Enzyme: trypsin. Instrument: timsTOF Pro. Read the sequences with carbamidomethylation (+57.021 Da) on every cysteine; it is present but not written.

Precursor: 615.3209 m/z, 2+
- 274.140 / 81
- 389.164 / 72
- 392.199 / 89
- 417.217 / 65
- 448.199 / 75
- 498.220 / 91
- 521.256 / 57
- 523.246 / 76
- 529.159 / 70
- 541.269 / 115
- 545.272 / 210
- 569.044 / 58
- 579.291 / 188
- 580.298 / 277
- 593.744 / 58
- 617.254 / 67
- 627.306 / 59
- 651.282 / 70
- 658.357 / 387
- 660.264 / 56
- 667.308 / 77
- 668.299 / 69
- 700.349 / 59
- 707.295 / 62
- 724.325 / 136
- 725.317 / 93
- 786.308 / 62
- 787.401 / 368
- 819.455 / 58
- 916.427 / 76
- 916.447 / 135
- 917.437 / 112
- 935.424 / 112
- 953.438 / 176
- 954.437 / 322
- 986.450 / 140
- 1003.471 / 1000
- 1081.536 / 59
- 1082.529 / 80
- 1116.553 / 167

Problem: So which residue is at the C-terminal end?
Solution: Arginine, symbol R.

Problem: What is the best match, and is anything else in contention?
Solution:
1) ILSEELQQNR, 99%

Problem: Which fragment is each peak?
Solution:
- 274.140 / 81 n/a
- 389.164 / 72 n/a
- 392.199 / 89 n/a
- 417.217 / 65 y3+
- 448.199 / 75 n/a
- 498.220 / 91 n/a
- 521.256 / 57 n/a
- 523.246 / 76 n/a
- 529.159 / 70 n/a
- 541.269 / 115 n/a
- 545.272 / 210 y4+
- 569.044 / 58 n/a
- 579.291 / 188 n/a
- 580.298 / 277 n/a
- 593.744 / 58 n/a
- 617.254 / 67 n/a
- 627.306 / 59 n/a
- 651.282 / 70 n/a
- 658.357 / 387 y5+
- 660.264 / 56 n/a
- 667.308 / 77 n/a
- 668.299 / 69 n/a
- 700.349 / 59 n/a
- 707.295 / 62 n/a
- 724.325 / 136 n/a
- 725.317 / 93 n/a
- 786.308 / 62 n/a
- 787.401 / 368 y6+
- 819.455 / 58 n/a
- 916.427 / 76 n/a
- 916.447 / 135 y7+
- 917.437 / 112 n/a
- 935.424 / 112 n/a
- 953.438 / 176 n/a
- 954.437 / 322 n/a
- 986.450 / 140 y8-NH3+
- 1003.471 / 1000 y8+
- 1081.536 / 59 n/a
- 1082.529 / 80 n/a
- 1116.553 / 167 y9+

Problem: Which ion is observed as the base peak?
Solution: At m/z 1003.471 the ion is y8+, which denotes the last 8 residues (SEELQQNR), charge 1+.

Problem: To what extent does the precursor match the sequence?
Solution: m/z (calc) = 615.3279; error = -11.3 ppm.

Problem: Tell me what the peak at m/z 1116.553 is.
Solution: The peak at m/z 1116.553 is the ion y9+, which here means the last 9 residues (LSEELQQNR), charge 1+.

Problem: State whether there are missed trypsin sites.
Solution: Missed sites: 0.